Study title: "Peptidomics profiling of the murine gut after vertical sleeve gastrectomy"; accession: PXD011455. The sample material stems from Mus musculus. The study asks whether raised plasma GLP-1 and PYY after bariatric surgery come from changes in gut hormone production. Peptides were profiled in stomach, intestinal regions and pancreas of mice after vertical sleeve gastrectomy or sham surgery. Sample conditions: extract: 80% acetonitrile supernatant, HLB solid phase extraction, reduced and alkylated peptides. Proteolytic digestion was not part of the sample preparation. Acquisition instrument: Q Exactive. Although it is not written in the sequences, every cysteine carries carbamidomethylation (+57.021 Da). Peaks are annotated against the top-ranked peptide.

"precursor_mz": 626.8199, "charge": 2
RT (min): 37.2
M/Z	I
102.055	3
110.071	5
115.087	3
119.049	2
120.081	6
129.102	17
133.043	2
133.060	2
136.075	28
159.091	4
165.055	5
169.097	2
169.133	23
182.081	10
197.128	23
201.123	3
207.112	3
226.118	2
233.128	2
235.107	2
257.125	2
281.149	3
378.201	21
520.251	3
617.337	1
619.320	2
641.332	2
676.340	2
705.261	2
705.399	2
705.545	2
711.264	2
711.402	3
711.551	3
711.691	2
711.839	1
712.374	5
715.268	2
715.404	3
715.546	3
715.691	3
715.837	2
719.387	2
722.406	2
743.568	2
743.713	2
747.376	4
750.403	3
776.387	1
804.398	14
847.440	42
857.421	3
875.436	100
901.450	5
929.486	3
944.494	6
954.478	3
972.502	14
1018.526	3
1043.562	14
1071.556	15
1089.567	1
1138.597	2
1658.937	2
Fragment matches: b9 875.436, a9 847.440, imm. Y 136.075, internal-PV 197.128, internal-PV-CO 169.133, y3 378.201, b11 1071.556, b8 804.398, a11 1043.562, y1 182.081, b7 747.376, y10 1018.526, y2 281.149, b10-H2O 954.478, b9-H2O 857.421, a2 207.112, b4 520.251, imm. E 102.055, a7 719.387, internal-GAGA 257.125, b5 619.320, internal-GAP 226.118, b2 235.107, b6 676.340, internal-AP 169.097, y11 1089.567
Potential peptides:
- YAERVGAGAPVY (very high)
Precursor mass error: +0.4 ppm
Matched intensity: 72%
Cleavages seen: 10 of 11
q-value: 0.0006
Stretches of unproven order: E3-R4